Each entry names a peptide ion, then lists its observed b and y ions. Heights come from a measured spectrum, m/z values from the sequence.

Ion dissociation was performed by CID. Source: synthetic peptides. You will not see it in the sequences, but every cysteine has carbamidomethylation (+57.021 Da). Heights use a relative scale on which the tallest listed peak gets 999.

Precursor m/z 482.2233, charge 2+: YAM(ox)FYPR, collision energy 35
175.119 / 33 <y1>
235.108 / 240 <b2>
272.172 / 399 <y2>
365.173 / 823 <y5²⁺>
382.143 / 359 <b3>
400.692 / 167 <y6²⁺>
435.235 / 382 <y3>
529.212 / 118 <b4>
582.303 / 999 <y4>
692.275 / 195 <b5>
729.339 / 880 <y5>
789.328 / 28 <b6>
800.376 / 151 <y6>

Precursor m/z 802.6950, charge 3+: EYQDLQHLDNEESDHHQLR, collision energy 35
277.164 / 63 <y4²⁺>
288.203 / 74 <y2>
293.113 / 20 <b2>
345.693 / 487 <y5²⁺>
403.207 / 226 <y6²⁺>
416.262 / 217 <y3>
421.172 / 28 <b3>
446.723 / 89 <y7²⁺>
511.244 / 152 <y8²⁺>
514.246 / 7 <b8²⁺>
536.199 / 56 <b4>
553.320 / 517 <y4>
575.765 / 51 <y9²⁺>
632.787 / 438 <y10²⁺>
649.283 / 79 <b5>
690.300 / 786 <y11²⁺>
690.379 / 786 <y5>
746.842 / 498 <y12²⁺>
777.341 / 162 <b6>
805.406 / 20 <y6>
815.372 / 999 <y13²⁺>
879.401 / 434 <y14²⁺>
892.438 / 206 <y7>
914.400 / 92 <b7>
927.382 / 195 <b15²⁺>
935.943 / 622 <y15²⁺>
993.457 / 915 <y16²⁺>
995.912 / 109 <b16²⁺>
1021.481 / 111 <y8>
1027.484 / 91 <b8>
1057.486 / 254 <y17²⁺>
1059.941 / 43 <b17²⁺>
1116.483 / 130 <b18²⁺>
1139.018 / 16 <y18²⁺>
1142.511 / 141 <b9>
1150.524 / 43 <y9>
1256.554 / 15 <b10>
1264.567 / 72 <y10>
1379.594 / 35 <y11>
1385.597 / 41 <b11>
1492.677 / 17 <y12>
1514.639 / 31 <b12>
1601.671 / 9 <b13>
1629.736 / 1 <y13>
1716.698 / 75 <b14>
1853.757 / 7 <b15>

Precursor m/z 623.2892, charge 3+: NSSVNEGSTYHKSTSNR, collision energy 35
202.082 / 63 <b2>
289.114 / 19 <b3>
289.162 / 19 <y2>
346.688 / 12 <y6²⁺>
376.194 / 11 <y3>
388.183 / 19 <b4>
415.217 / 33 <y7²⁺>
477.242 / 18 <y4>
496.749 / 12 <y8²⁺>
502.226 / 11 <b5>
547.273 / 76 <y9²⁺>
564.274 / 86 <y5>
588.749 / 41 <b11²⁺>
590.789 / 56 <y10²⁺>
619.300 / 17 <y11²⁺>
631.268 / 3 <b6>
652.797 / 13 <b12²⁺>
683.821 / 141 <y12²⁺>
692.369 / 25 <y6>
696.313 / 2 <b13²⁺>
740.842 / 999 <y13²⁺>
775.322 / 6 <b8>
790.353 / 404 <b15²⁺>
790.377 / 404 <y14²⁺>
829.427 / 17 <y7>
833.893 / 892 <y15²⁺>
847.374 / 17 <b16²⁺>
876.369 / 6 <b9>
992.491 / 5 <y8>
1039.433 / 3 <b10>

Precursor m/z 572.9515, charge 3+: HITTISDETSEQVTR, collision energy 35
175.119 / 234 <y1>
176.603 / 25 <b3²⁺>
227.126 / 202 <b4²⁺>
251.150 / 40 <b2>
252.150 / 37 <y4²⁺>
276.167 / 901 <y2>
283.668 / 33 <b5²⁺>
327.184 / 134 <b6²⁺>
352.198 / 27 <b3>
360.188 / 216 <y6²⁺>
375.235 / 262 <y3>
410.712 / 86 <y7²⁺>
449.219 / 112 <b8²⁺>
453.246 / 231 <b4>
475.233 / 148 <y8²⁺>
499.743 / 855 <b9²⁺>
503.294 / 360 <y4>
543.259 / 588 <b10²⁺>
566.330 / 393 <b5>
607.780 / 186 <b11²⁺>
632.336 / 344 <y5>
653.362 / 170 <b6>
671.810 / 254 <b12²⁺>
683.328 / 66 <y12²⁺>
719.368 / 640 <y6>
721.344 / 999 <b13²⁺>
733.852 / 64 <y13²⁺>
771.868 / 882 <b14²⁺>
790.394 / 154 <y14²⁺>
820.416 / 203 <y7>
897.431 / 285 <b8>
949.458 / 58 <y8>
998.479 / 254 <b9>
1085.511 / 29 <b10>
1151.517 / 9 <y10>

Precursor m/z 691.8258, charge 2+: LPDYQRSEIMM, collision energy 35
211.144 / 19 <b2>
281.099 / 227 <y2>
326.171 / 112 <b3>
387.201 / 10 <b6²⁺>
394.183 / 106 <y3>
489.234 / 55 <b4>
495.238 / 426 <b8²⁺>
523.225 / 48 <y4>
529.244 / 29 <y8²⁺>
551.780 / 645 <b9²⁺>
610.258 / 16 <y5>
617.293 / 627 <b5>
617.300 / 627 <b10²⁺>
635.284 / 999 <y10²⁺>
766.359 / 109 <y6>
773.394 / 57 <b6>
860.426 / 56 <b7>
894.417 / 100 <y7>
989.469 / 378 <b8>
1057.480 / 111 <y8>
1102.553 / 695 <b9>
1172.507 / 144 <y9>
1233.593 / 88 <b10>
1269.560 / 48 <y10>

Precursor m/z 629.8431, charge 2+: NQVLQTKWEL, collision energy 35
243.109 / 221 <b2>
261.145 / 34 <y2>
342.177 / 210 <b3>
406.735 / 8 <b7²⁺>
447.224 / 70 <y3>
455.261 / 105 <b4>
459.258 / 4 <y7²⁺>
499.775 / 105 <b8²⁺>
508.792 / 28 <y8²⁺>
564.296 / 999 <b9²⁺>
572.822 / 61 <y9²⁺>
575.319 / 92 <y4>
583.320 / 77 <b5>
676.366 / 123 <y5>
684.367 / 94 <b6>
804.425 / 138 <y6>
812.462 / 109 <b7>
917.509 / 224 <y7>
998.542 / 253 <b8>
1016.578 / 165 <y8>
1127.584 / 48 <b9>
1144.636 / 1 <y9>

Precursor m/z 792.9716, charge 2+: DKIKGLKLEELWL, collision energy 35
244.129 / 13 <b2>
318.181 / 53 <y2>
328.211 / 5 <b6²⁺>
357.213 / 60 <b3>
392.258 / 6 <b7²⁺>
431.265 / 8 <y3>
485.308 / 51 <b4>
513.321 / 10 <b9²⁺>
522.310 / 4 <y8²⁺>
542.330 / 18 <b5>
550.821 / 4 <y9²⁺>
560.308 / 16 <y4>
577.843 / 21 <b10²⁺>
614.869 / 14 <y10²⁺>
634.385 / 95 <b11²⁺>
655.414 / 93 <b6>
671.411 / 90 <y11²⁺>
689.350 / 11 <y5>
727.424 / 999 <b12²⁺>
735.458 / 403 <y12²⁺>
783.509 / 148 <b7>
802.435 / 6 <y6>
896.593 / 50 <b8>
930.529 / 53 <y7>
1025.635 / 80 <b9>
1043.614 / 14 <y8>
1100.635 / 109 <y9>
1154.678 / 71 <b10>
1228.730 / 70 <y10>
1267.762 / 199 <b11>
1341.814 / 32 <y11>
1453.841 / 2 <b12>

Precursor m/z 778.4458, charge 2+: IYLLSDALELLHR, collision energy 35
277.155 / 246 <b2>
312.178 / 173 <y2>
390.239 / 269 <b3>
425.262 / 222 <y3>
426.259 / 32 <y7²⁺>
483.772 / 24 <y8²⁺>
503.323 / 59 <b4>
527.288 / 53 <y9²⁺>
538.346 / 363 <y4>
583.830 / 239 <y10²⁺>
590.355 / 30 <b5>
640.372 / 569 <y11²⁺>
667.389 / 364 <y5>
691.390 / 21 <b12²⁺>
705.382 / 68 <b6>
721.904 / 294 <y12²⁺>
780.473 / 4 <y6>
851.510 / 329 <y7>
889.503 / 77 <b8>
966.537 / 351 <y8>
1018.546 / 140 <b9>
1053.569 / 999 <y9>
1131.630 / 153 <b10>
1166.653 / 383 <y10>
1244.714 / 66 <b11>
1279.737 / 169 <y11>
1381.773 / 122 <b12>
1442.800 / 3 <y12>